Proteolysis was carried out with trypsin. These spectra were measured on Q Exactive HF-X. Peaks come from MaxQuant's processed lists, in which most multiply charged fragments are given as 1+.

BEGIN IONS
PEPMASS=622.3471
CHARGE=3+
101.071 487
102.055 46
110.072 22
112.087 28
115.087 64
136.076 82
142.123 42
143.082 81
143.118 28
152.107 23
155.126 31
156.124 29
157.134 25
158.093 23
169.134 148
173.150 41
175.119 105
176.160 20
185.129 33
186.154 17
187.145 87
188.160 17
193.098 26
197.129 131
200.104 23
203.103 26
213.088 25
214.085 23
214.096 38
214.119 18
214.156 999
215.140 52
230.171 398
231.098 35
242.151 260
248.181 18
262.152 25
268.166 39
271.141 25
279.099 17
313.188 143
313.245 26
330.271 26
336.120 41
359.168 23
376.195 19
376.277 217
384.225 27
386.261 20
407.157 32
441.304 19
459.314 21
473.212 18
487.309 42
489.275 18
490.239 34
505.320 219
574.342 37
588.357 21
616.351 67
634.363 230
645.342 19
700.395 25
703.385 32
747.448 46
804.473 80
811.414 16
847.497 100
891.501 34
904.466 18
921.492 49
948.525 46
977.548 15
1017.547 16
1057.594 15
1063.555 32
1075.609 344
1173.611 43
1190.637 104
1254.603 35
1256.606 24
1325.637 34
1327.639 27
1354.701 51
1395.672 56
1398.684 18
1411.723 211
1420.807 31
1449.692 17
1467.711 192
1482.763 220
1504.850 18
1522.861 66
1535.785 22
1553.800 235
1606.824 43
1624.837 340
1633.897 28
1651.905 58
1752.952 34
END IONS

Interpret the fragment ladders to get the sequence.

Precursor m/z = 622.3471, charge = 3+, neutral mass = 1864.019 Da.

y ladder (C-terminus first), start = water + proton (19.018):
y1 376.277: +357.259 = K(+229.16)
y2 505.320: +129.043 = E
y3 634.363: +129.043 = E
y4 747.448: +113.085 = L/I
y5 804.473: +57.025 = G
y6 891.501: +87.028 = S
y7 948.525: +57.024 = G
y8 1063.555: +115.030 = D
y9 1420.807: +357.252 = K(+229.16)
Step from the final y ion to the whole peptide (MH+): 444.22 = an open gap

Partial sequence: (444.22 Da)K(tmt)DGSGLEEK(tmt). Read L as L or I.

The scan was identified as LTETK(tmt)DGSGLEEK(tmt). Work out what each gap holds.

Gap 444.22 -> LTET (444.222)
Peptide mass: 1864.020 Da (calculated).

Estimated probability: 99%
Assignments:
y(1)	376.277
y(2)	505.320
y(3)	634.363
y(4)	747.448
y(5)	804.473
y(6)	891.501
y(7)	948.525
y(8)	1063.555
y(9)	1420.807
b(2)	215.140
y(2)-H2O	487.309
y(3)-H2O	616.351
b(2)-H2O	197.129
a(2)	187.145
immonium E	102.055
cleaved tag	230.171